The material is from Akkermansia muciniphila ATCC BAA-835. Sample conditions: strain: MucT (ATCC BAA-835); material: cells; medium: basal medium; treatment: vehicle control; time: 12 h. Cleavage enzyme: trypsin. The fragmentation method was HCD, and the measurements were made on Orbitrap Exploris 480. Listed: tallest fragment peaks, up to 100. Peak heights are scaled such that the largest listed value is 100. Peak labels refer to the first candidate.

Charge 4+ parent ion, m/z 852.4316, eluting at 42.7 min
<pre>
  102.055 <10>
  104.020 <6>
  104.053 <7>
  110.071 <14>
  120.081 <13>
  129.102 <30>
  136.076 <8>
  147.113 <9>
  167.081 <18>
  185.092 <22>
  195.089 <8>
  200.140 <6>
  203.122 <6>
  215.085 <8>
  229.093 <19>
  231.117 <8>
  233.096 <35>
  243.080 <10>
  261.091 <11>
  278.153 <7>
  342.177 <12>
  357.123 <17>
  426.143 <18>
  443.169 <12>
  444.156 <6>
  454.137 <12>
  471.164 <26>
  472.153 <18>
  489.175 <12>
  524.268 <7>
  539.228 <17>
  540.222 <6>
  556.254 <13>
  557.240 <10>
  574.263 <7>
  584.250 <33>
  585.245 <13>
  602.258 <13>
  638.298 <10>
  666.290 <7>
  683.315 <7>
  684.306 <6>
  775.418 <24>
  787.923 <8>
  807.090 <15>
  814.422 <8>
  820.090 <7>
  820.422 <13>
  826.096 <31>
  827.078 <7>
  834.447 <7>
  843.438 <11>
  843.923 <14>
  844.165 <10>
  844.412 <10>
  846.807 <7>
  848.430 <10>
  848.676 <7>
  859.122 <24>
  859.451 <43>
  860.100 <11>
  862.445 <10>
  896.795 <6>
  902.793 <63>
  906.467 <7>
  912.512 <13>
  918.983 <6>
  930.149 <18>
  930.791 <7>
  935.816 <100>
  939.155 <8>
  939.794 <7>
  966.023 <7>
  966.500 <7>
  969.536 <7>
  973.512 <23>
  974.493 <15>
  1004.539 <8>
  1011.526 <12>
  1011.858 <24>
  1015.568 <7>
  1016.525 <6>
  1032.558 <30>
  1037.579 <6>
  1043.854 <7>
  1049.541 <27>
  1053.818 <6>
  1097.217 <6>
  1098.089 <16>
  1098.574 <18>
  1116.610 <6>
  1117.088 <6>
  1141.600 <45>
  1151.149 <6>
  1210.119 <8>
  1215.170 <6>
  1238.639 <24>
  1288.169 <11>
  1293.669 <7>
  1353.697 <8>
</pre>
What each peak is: 147.113 -> y1, 278.153 -> y2, 775.418 -> y6, 862.445 -> y14++, 918.983 -> y15++, 1032.558 -> y18++, 1098.089 -> y19++, 1141.600 -> y20++, 1210.119 -> y21++, 807.090 -> y21+++, 1238.639 -> y22++, 826.096 -> y22+++, 1288.169 -> y23++, 859.122 -> y23+++, 1353.697 -> y24++, 902.793 -> y24+++, 935.816 -> y25+++, 973.512 -> y26+++, 1011.526 -> y27+++, 1049.541 -> y28+++, 261.091 -> b2, 489.175 -> b4, 602.258 -> b5, 1043.854 -> b28+++, 129.102 -> y1-H2O, 243.080 -> b2-H2O, 357.123 -> b3-H2O, 471.164 -> b4-H2O, 472.153 -> b4-NH3, 584.250 -> b5-H2O, 683.315 -> b6-H2O, 684.306 -> b6-NH3, 102.055 -> a1, 233.096 -> a2, 574.263 -> a5, 195.089 -> int GH, 203.122 -> int VM-CO, 229.093 -> int NN, 231.117 -> int VM, 342.177 -> int NNI, 104.053 -> imm. M, 110.071 -> imm. H, 120.081 -> imm. F, 859.451 -> y23+++ M+1, 1011.858 -> y27+++ M+1
First choice: EMNNIVMVGHSMGGLITRFNNSTKPWTLMK (0.99)
PTMs: none; Elemental formula: C148H240N42O42S4; Calculated mass: 3405.6818 Da; Mass error: +4.5 ppm; Protein: Alpha/beta hydrolase (Amuc_0194, B2UM89); Organism: Akkermansia muciniphila; Observed mass: 3405.697 Da; Stretches of unproven order: E1-M2, G13-L15, T17-K24, P25-L28